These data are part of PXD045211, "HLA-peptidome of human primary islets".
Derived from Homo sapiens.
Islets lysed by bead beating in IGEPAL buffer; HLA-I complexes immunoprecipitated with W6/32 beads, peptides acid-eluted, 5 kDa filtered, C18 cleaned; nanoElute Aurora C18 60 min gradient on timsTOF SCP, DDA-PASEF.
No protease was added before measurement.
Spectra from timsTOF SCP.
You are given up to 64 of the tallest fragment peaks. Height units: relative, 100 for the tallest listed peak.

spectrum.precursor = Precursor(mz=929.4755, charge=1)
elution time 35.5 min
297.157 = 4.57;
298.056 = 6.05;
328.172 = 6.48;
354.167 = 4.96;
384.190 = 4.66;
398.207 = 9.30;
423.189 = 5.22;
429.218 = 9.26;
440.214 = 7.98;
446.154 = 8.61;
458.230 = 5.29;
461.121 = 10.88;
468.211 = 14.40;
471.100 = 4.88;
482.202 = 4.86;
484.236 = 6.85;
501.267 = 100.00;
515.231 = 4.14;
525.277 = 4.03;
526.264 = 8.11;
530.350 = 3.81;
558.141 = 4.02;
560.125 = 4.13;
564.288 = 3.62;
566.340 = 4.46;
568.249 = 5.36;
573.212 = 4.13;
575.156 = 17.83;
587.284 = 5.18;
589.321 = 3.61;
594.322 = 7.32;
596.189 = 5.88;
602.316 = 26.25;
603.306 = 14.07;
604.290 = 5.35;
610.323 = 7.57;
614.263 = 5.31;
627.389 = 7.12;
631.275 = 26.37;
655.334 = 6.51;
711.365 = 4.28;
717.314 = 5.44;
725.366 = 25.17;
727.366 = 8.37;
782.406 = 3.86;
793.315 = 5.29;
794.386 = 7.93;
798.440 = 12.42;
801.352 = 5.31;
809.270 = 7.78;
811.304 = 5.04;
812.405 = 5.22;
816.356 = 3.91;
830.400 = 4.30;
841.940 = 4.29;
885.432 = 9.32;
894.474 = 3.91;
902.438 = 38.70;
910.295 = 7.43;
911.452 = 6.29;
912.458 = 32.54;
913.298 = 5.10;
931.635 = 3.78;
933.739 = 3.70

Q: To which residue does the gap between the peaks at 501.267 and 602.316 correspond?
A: The interval measures 101.049 and matches threonine (T), residue mass 101.048.

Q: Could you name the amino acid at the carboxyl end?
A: V, that is, valine.

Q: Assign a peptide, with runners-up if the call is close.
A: MPVTPQASV 99%

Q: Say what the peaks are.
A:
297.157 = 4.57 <internal PQA>;
298.056 = 6.05 <unknown>;
328.172 = 6.48 <b3>;
354.167 = 4.96 <unknown>;
384.190 = 4.66 <internal PQAS>;
398.207 = 9.30 <internal TPQA>;
423.189 = 5.22 <unknown>;
429.218 = 9.26 <b4>;
440.214 = 7.98 <unknown>;
446.154 = 8.61 <unknown>;
458.230 = 5.29 <unknown>;
461.121 = 10.88 <unknown>;
468.211 = 14.40 <unknown>;
471.100 = 4.88 <unknown>;
482.202 = 4.86 <unknown>;
484.236 = 6.85 <y5-NH3>;
501.267 = 100.00 <y5>;
515.231 = 4.14 <unknown>;
525.277 = 4.03 <unknown>;
526.264 = 8.11 <b5>;
530.350 = 3.81 <unknown>;
558.141 = 4.02 <unknown>;
560.125 = 4.13 <unknown>;
564.288 = 3.62 <unknown>;
566.340 = 4.46 <unknown>;
568.249 = 5.36 <unknown>;
573.212 = 4.13 <unknown>;
575.156 = 17.83 <unknown>;
587.284 = 5.18 <unknown>;
589.321 = 3.61 <unknown>;
594.322 = 7.32 <internal PVTPQA>;
596.189 = 5.88 <unknown>;
602.316 = 26.25 <y6>;
603.306 = 14.07 <unknown>;
604.290 = 5.35 <unknown>;
610.323 = 7.57 <unknown>;
614.263 = 5.31 <unknown>;
627.389 = 7.12 <unknown>;
631.275 = 26.37 <unknown>;
655.334 = 6.51 <unknown>;
711.365 = 4.28 <unknown>;
717.314 = 5.44 <unknown>;
725.366 = 25.17 <b7>;
727.366 = 8.37 <unknown>;
782.406 = 3.86 <unknown>;
793.315 = 5.29 <unknown>;
794.386 = 7.93 <b8-H2O>;
798.440 = 12.42 <y8>;
801.352 = 5.31 <unknown>;
809.270 = 7.78 <unknown>;
811.304 = 5.04 <unknown>;
812.405 = 5.22 <b8>;
816.356 = 3.91 <unknown>;
830.400 = 4.30 <unknown>;
841.940 = 4.29 <unknown>;
885.432 = 9.32 <unknown>;
894.474 = 3.91 <unknown>;
902.438 = 38.70 <unknown>;
910.295 = 7.43 <unknown>;
911.452 = 6.29 <unknown>;
912.458 = 32.54 <p-NH3>;
913.298 = 5.10 <unknown>;
931.635 = 3.78 <unknown>;
933.739 = 3.70 <unknown>

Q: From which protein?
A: Serine/threonine-protein kinase D3 (PRKD3, O94806), residues 532 to 540.

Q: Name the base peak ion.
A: The peak at m/z 501.267 is y5: the last 5 residues (PQASV), charge 1+.

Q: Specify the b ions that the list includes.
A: b3, b4, b5, b7 and b8.

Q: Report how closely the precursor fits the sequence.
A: The calculated value is m/z 929.4761, and the resulting error is -0.6 ppm.